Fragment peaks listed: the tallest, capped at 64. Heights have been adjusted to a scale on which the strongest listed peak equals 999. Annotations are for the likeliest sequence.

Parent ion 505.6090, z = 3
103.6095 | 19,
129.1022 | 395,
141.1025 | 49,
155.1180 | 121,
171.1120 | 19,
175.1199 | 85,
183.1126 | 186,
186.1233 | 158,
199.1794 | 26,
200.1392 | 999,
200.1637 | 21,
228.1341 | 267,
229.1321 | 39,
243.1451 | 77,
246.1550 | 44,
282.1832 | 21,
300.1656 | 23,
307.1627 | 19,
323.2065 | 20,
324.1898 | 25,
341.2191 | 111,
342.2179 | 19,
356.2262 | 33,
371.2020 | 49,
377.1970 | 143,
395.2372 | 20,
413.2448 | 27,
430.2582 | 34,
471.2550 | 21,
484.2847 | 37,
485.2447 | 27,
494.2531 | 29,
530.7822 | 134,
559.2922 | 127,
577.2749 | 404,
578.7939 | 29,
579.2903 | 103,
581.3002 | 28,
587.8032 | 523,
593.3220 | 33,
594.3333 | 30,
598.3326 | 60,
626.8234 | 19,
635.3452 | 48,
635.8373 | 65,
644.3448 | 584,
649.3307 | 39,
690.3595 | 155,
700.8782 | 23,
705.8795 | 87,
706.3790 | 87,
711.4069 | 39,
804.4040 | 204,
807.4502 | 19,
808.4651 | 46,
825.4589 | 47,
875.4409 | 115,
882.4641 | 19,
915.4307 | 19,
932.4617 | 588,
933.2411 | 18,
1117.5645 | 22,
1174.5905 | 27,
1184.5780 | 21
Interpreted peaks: 171.1120 = int. LG, 175.1199 = y(1), 186.1233 = int. GK, 200.1392 = a(2), 228.1341 = b(2), 229.1321 = y(2)-17, 243.1451 = int. GGK, 246.1550 = y(2), 300.1656 = int. GGKG, 323.2065 = b(3)-18, 324.1898 = b(3)-17, 341.2191 = b(3), 356.2262 = int. LGGK, 371.2020 = int. KGAN, 377.1970 = y(3), 530.7822 = y(10)^2, 559.2922 = y(11)^2, 577.2749 = y(5), 578.7939 = y(12)-18^2, 579.2903 = y(12)-17^2, 587.8032 = y(12)^2, 626.8234 = b(13)-17^2, 635.8373 = y(13)-17^2, 644.3448 = y(13)^2, 690.3595 = y(6), 711.4069 = b(8), 804.4040 = y(7), 807.4502 = b(9)-18, 825.4589 = b(9), 875.4409 = y(8), 915.4307 = y(9)-17, 932.4617 = y(9), 1117.5645 = y(11), 1174.5905 = y(12)
Proposed peptide: NLLGGKGANLAEMAR, very strong, 99%
PTMs: none
Elemental formula: C63H111N21O20S
Share of listed intensity explained: 77%
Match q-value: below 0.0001
Species: Akkermansia muciniphila
Neutral mass: 1513.805 Da
Residues whose order the peaks leave open: N1-L2, A11-E12

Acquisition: The sample under study is from Akkermansia muciniphila ATCC BAA-835. Experimental condition: strain: MucT (ATCC BAA-835); material: cells; medium: basal medium; treatment: vehicle control; time: 21 h. Protein digestion was performed with trypsin. Peptides were fragmented with HCD and the spectra were recorded on Orbitrap Exploris 480.